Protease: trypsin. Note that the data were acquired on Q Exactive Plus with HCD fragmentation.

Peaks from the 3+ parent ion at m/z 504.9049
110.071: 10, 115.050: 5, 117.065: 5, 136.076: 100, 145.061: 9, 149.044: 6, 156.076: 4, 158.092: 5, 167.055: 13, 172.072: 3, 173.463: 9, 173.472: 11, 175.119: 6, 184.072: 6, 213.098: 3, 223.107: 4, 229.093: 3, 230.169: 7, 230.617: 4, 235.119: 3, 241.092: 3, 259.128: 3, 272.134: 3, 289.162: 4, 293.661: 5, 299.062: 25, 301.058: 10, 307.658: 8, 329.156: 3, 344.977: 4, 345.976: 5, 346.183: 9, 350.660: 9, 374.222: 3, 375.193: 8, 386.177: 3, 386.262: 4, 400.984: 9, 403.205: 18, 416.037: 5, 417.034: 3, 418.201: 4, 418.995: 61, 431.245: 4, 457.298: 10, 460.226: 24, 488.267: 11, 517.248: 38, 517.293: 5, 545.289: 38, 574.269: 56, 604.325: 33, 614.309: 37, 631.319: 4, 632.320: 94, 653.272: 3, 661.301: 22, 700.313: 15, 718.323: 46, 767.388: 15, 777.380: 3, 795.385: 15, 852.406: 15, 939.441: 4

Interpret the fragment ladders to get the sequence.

Charge 3+ and m/z 504.9049 put the neutral mass of the precursor at 1511.693 Da.

For the y series, read from the C-terminus and start from water plus a proton (19.018):
y1 175.119: +156.101 = R
y(n) 289.162: +114.043 = a mass that would fit N, or G + G
y(n) 346.183: +57.021 = G
y(n) 403.205: +57.022 = G
y(n) 460.226: +57.021 = G
y(n) 517.248: +57.022 = G
y(n) 574.269: +57.021 = G
y(n) 661.301: +87.032 = S
y(n) 718.323: +57.022 = G
Difference between MH+ and the last y ion: 794.38 = an open gap

b ions read from the N-terminal end; the starting point is a proton (1.007):
b2 374.222: +373.215 = a gap, perhaps G + S, after taking off the terminal +229.16
b3 431.245: +57.023 = G
b4 488.267: +57.022 = G
b5 545.289: +57.022 = G
b6 632.320: +87.031 = S
b7 795.385: +163.065 = Y
b8 852.406: +57.021 = G
b9 939.441: +87.035 = S

That gives [gap 373.215]GGGSYGSGGGGG[gap 114.043]R; these steps do not settle the rest.

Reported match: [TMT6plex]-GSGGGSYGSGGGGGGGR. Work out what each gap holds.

373.215 = [TMT6plex]-GS (calculated 373.216)
114.043 = GG (calculated 114.043)
Peptide mass: 1511.692 Da (calculated).

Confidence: high, 99%
Matched peaks:
m/z 175.12: y1
m/z 289.16: y3
m/z 346.18: y4
m/z 403.21: y5
m/z 460.23: y6
m/z 230.62: y6(2+)
m/z 517.25: y7
m/z 259.13: y7(2+)
m/z 574.27: y8
m/z 661.30: y9
m/z 718.32: y10
m/z 374.22: b2
m/z 431.25: b3
m/z 488.27: b4
m/z 545.29: b5
m/z 632.32: b6
m/z 795.39: b7
m/z 852.41: b8
m/z 939.44: b9
m/z 158.09: y1-17
m/z 272.13: y3-17
m/z 329.16: y4-17
m/z 386.18: y5-17
m/z 700.31: y10-18
m/z 350.66: y10-18(2+)
m/z 614.31: b6-18
m/z 777.38: b7-18
m/z 517.29: a5
m/z 604.33: a6
m/z 767.39: a7
m/z 115.05: internal GG
m/z 117.07: internal SG-28
m/z 145.06: internal SG
m/z 172.07: internal GGG
m/z 229.09: internal GGGG
m/z 136.08: imm Y
m/z 230.17: cleaved tag